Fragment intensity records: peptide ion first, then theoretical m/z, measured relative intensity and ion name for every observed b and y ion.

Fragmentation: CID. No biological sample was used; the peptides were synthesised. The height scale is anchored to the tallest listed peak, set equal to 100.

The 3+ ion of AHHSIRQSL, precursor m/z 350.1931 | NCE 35
    110.071 : 1 imm H
    132.102 : 12 y_1
    173.585 : 6 b_3^2
    209.103 : 13 b_2
    217.101 : 3 b_4^2
    219.134 : 4 y_2
    252.150 : 5 y_4^2
    273.643 : 11 b_5^2
    308.692 : 2 y_5^2
    351.693 : 1 b_6^2
    352.208 : 1 y_6^2
    415.723 : 16 b_7^2
    420.738 : 6 y_7^2
    433.194 : 9 b_4
    459.239 : 100 b_8^2
    489.267 : 20 y_8^2
    503.294 : 25 y_4
    546.278 : 1 b_5
    616.378 : 1 y_5
    703.410 : 2 y_6

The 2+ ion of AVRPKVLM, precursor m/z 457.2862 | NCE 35
    150.058 : 7 y_1
    171.113 : 7 b_2
    245.657 : 1 y_4^2
    263.142 : 21 y_2
    276.684 : 1 b_5^2
    294.183 : 4 y_5^2
    326.219 : 3 b_6^2
    327.214 : 21 b_3
    362.211 : 3 y_3
    372.233 : 9 y_6^2
    382.761 : 100 b_7^2
    421.768 : 5 y_7^2
    424.267 : 14 b_4
    552.362 : 21 b_5
    587.359 : 7 y_5
    651.430 : 37 b_6
    743.460 : 11 y_6
    764.514 : 12 b_7
    842.528 : 1 y_7

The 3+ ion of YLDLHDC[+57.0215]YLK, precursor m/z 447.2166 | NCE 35
    147.113 : 1 y_1
    260.197 : 1 y_2
    277.155 : 7 b_2
    292.149 : 1 y_4^2
    321.666 : 1 b_5^2
    349.663 : 1 y_5^2
    379.179 : 1 b_6^2
    392.182 : 4 b_3
    418.192 : 6 y_6^2
    423.260 : 1 y_3
    459.195 : 1 b_7^2
    474.734 : 19 y_7^2
    505.266 : 1 b_4
    532.247 : 100 y_8^2
    540.726 : 1 b_8^2
    583.291 : 2 y_4
    588.790 : 27 y_9^2
    597.268 : 1 b_9^2
    642.325 : 1 b_5
    698.318 : 3 y_5
    757.352 : 1 b_6
    835.377 : 1 y_6
    917.382 : 1 b_7
    948.461 : 1 y_7
    1063.488 : 1 y_8
    1080.446 : 1 b_8